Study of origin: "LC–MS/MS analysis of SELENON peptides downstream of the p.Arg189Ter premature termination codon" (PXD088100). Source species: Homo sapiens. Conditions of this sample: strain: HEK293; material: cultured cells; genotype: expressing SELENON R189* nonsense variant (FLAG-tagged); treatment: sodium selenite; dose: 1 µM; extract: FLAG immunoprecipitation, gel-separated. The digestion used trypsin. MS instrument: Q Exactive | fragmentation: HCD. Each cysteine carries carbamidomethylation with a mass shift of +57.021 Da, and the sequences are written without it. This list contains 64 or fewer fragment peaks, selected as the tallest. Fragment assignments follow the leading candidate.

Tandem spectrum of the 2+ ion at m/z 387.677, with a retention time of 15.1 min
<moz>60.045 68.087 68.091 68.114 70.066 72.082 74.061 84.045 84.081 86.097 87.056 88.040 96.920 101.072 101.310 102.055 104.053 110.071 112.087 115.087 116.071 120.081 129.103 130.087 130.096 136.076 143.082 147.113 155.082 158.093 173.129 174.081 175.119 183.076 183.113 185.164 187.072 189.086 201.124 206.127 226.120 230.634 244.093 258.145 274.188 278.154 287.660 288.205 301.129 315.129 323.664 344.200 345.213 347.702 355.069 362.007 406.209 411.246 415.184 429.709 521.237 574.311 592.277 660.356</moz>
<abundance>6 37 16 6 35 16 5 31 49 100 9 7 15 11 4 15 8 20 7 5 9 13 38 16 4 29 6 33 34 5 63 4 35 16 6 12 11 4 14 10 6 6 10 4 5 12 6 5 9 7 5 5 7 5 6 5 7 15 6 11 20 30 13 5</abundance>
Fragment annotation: {"84.045": "a1+", "84.081": "immonium K-NH3", "88.040": "immonium D", "101.072": "immonium Q", "104.053": "immonium M", "129.103": "y1-H2O+", "130.087": "y1-NH3+", "147.113": "y1+", "155.082": "a2+", "183.076": "b2+", "226.120": "a3+", "278.154": "y2+", "315.129": "int. ADQ", "406.209": "y3+", "521.237": "y4+", "592.277": "y5+"}
Proposed sequence: (pyro)-QAADQMK, secure
Modifications: cyclisation to pyroglutamate on the N-terminus | Explained intensity: 32% | Bonds covered: 5 of 6 | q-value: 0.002 | From protein: Radixin (RDX, P35241) | Position in protein: 406-412 | Observed mass: 773.339 Da